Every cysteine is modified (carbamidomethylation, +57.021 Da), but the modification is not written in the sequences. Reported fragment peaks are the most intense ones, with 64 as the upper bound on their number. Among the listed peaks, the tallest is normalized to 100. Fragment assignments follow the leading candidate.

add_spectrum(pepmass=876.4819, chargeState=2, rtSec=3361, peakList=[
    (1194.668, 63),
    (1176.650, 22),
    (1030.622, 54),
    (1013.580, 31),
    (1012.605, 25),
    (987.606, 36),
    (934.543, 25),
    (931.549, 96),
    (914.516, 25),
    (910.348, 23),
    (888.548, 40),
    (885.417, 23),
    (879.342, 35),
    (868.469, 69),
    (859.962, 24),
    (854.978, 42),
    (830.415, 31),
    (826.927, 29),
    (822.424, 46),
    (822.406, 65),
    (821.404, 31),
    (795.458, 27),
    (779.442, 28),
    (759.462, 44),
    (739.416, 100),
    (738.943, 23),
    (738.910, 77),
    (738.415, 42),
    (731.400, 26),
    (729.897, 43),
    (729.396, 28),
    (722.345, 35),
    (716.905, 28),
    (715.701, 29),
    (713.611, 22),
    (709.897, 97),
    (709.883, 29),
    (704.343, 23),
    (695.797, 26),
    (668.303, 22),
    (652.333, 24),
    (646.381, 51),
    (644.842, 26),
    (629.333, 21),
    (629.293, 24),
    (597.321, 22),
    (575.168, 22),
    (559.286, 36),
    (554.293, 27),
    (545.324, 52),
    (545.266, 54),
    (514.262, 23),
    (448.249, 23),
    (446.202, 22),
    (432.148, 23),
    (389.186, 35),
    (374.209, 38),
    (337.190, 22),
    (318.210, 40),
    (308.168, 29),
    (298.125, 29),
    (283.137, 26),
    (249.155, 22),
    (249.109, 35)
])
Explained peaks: 318.210: y2 +K[+43.0058]K | 646.381: y5 +TNL | 759.462: y6 +I | 931.549: y8 +TA | 1030.622: y9 +V | 709.897: y12++ +PQY | 738.415: y13++ +G | 559.286: b5 | 722.345: b6 +Y | 821.404: b7 +V | 914.516: y8-NH3 | 1012.605: y9-H2O | 1013.580: y9-NH3 | 1176.650: y10-NH3 | 729.396: y13-H2O++ | 729.897: y13-NH3++ | 704.343: b6-H2O | 249.155: a2 | 283.137: GPQ internal | 446.202: GPQY internal
Best hit: YLGPQYVTAITNLK[+43.0058]K [80%]; or YLGPQYVTAITNLKK[+43.0058] [5%]
Same sequence; the site is what is uncertain.

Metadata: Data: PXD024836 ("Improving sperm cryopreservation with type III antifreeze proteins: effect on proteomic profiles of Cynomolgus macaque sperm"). Washed sperm were sonicated in lysis buffer, and protein was quantified by BCA and digested with trypsin. Peptides were separated on a 25 cm C18 column with a nanoElute UHPLC and analysed label-free on a timsTOF Pro in PASEF mode. Sample conditions: organism: Macaca fascicularis; material: sperm. Peptides were generated by digestion with trypsin. Measurements were performed with timsTOF Pro as the instrument.